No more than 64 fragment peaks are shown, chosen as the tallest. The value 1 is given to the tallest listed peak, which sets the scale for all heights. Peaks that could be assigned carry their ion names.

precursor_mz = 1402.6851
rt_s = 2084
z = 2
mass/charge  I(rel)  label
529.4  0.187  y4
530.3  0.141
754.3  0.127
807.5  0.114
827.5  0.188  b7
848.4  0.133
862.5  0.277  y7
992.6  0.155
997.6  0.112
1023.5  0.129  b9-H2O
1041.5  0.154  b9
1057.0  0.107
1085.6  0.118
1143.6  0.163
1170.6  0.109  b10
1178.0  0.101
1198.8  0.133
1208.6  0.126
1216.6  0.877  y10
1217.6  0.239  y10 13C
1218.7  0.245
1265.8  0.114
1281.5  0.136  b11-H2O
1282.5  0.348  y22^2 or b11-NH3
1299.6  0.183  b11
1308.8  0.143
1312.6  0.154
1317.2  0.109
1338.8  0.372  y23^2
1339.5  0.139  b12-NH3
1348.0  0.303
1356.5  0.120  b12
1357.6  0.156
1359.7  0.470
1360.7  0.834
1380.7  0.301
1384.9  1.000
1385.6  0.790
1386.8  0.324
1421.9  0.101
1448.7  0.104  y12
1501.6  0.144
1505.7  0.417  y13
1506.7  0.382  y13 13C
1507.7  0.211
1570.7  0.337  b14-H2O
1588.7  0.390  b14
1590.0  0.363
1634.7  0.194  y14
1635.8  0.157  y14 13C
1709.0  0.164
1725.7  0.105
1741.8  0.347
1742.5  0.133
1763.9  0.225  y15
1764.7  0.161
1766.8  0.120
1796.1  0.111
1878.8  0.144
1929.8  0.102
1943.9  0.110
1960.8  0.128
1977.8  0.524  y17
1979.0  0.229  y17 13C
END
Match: KLMHMADTIEEGTMPKEMSDIIQR (0.90)
Calculated monoisotopic mass: 2803.3377 Da; Explained intensity: 42%; Backbone bonds with an ion: 9 of 23; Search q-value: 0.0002; Measured neutral mass: 2803.356 Da; Residues whose order the peaks leave open: L2-D7, T8-I9, T13-M14, P15-E17, M18-D20, I21-R24

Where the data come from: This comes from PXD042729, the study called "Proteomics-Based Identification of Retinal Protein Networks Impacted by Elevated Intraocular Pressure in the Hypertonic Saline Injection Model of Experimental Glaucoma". Sample: Rattus norvegicus. Recorded for this sample: strain: Brown Norway; material: retina. Proteins were proteolysed with trypsin. The instrument in this experiment was LTQ Orbitrap Velos. Fragments were measured at unit resolution, so match them within 0.5 m/z.